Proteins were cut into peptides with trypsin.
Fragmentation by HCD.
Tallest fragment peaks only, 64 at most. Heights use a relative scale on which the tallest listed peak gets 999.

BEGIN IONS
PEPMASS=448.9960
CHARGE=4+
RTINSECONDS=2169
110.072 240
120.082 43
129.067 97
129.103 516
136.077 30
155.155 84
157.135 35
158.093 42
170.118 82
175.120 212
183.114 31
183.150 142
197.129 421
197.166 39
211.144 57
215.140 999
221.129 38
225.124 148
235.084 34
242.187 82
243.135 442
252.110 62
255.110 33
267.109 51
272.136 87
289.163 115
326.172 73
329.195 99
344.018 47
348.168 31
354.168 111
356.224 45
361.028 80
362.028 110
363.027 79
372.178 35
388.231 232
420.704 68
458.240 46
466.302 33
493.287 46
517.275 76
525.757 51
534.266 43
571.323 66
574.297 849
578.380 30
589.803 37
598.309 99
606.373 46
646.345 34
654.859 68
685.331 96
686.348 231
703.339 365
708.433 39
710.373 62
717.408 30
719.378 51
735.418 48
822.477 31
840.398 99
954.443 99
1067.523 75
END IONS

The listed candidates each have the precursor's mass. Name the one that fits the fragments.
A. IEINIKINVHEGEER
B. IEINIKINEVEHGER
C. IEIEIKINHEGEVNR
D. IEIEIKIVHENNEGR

The peptide is IEIEIKINHEGEVNR (C).

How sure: 0.99
Fragment annotation:
  175.12 y(1)
  289.16 y(2)
  388.23 y(3)
  517.28 y(4)
  574.30 y(5)
  703.34 y(6)
  840.40 y(7)
  420.70 y(7)^2+
  954.44 y(8)
  1067.52 y(9)
  534.27 y(9)^2+
  598.31 y(10)^2+
  654.86 y(11)^2+
  719.38 y(12)^2+
  243.14 b(2)
  158.09 y(1)-17
  272.14 y(2)-17
  685.33 y(6)-18
  525.76 y(9)-17^2+
  589.80 y(10)-17^2+
  646.35 y(11)-17^2+
  710.37 y(12)-18^2+
  225.12 b(2)-18
  708.43 b(6)-18
  215.14 a(2)
  242.19 int. IK
  252.11 int. NH
  267.11 int. HE
  354.17 int. EIE-18
  372.18 int. EIE
  493.29 int. KINH
  110.07 imm(H)